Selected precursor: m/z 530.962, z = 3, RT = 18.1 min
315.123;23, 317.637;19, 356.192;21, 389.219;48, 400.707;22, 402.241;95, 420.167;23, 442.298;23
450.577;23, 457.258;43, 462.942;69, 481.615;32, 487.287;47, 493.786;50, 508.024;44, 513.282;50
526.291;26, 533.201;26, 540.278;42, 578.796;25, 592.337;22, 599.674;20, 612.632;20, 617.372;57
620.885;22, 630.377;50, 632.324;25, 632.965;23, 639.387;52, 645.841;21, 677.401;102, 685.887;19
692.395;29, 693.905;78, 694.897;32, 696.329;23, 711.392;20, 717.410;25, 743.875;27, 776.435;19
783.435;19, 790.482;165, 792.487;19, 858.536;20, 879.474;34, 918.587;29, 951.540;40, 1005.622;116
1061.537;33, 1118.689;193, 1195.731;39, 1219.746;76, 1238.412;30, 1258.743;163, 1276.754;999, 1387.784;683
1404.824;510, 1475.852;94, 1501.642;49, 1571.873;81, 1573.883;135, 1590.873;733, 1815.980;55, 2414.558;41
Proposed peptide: DAQGTLSKIFKLGGR (confident, 99%)
PTMs: none | Chemical formula: C70H119N21O21 | Monoisotopic mass: 1589.8889 Da | Matched intensity: 72% | Bond coverage: 11 of 14 | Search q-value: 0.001 | Neutral mass: 1589.864 Da | Residues whose order the peaks leave open: L12-R15
Ion assignments:
m/z 402.24: y4
m/z 677.40: y6
m/z 790.48: y7
m/z 918.59: y8
m/z 1005.62: y9
m/z 1118.69: y10
m/z 1219.75: y11
m/z 1276.75: y12
m/z 1404.82: y13
m/z 1475.85: y14
m/z 315.12: b3
m/z 1061.54: b10
m/z 1258.74: y12-H2O
m/z 630.38: y12-NH3(2+)
m/z 1387.78: y13-NH3
m/z 693.91: y13-H2O(2+)
m/z 1590.87: parent
m/z 442.30: LSKI internal

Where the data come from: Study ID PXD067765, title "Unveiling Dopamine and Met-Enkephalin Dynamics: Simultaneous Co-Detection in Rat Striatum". organism=Rattus norvegicus. Recorded for this sample: material: striatal slice releasate; extract: C18 microbead capture. Digestion protocol: none (no protease). What were the spectra measured on? timsTOF Pro 2.